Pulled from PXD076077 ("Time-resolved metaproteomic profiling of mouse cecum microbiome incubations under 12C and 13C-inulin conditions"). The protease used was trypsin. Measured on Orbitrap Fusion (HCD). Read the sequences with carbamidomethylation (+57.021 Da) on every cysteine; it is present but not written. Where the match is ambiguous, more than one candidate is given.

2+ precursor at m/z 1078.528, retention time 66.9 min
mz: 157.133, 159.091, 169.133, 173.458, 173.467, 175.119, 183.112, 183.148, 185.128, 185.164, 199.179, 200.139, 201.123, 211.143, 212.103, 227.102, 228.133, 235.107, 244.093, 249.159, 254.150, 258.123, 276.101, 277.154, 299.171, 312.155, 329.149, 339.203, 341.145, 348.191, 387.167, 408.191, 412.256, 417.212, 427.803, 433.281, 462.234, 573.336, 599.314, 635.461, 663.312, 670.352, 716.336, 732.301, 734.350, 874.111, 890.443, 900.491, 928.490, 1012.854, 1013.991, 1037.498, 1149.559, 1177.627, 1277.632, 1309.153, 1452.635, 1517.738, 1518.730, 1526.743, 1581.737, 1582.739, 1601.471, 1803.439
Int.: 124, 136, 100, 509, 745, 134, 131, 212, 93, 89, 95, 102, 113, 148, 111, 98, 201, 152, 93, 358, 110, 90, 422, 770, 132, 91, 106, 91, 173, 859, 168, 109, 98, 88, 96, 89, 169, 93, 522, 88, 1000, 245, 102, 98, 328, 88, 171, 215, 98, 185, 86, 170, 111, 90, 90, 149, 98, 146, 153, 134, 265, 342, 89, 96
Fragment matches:
  663.312 y6+
  348.191 b3+
  277.154 b2+
  599.314 y6-CH4SO+
  249.159 a2+
  1582.739 y15+ isotope
  734.350 y7+
  1581.737 y15+
  670.352 y7-CH4SO+
  228.133 int(GVA)
  341.145 int(NPE)
  890.443 y9+
  462.234 int(YAIN)
  1518.730 y15-CH4SO+ isotope
  1517.738 y15-CH4SO+
  299.171 int(AIN)
  408.191 y3+
  716.336 y7-H2O+
Sequence: LYAINPENGFFGVAPGTNM[+15.9949]K
Probability correct: 90%
PTMs: oxidation on M19
Intensity explained: 48%
Backbone bonds with an ion: 7 of 19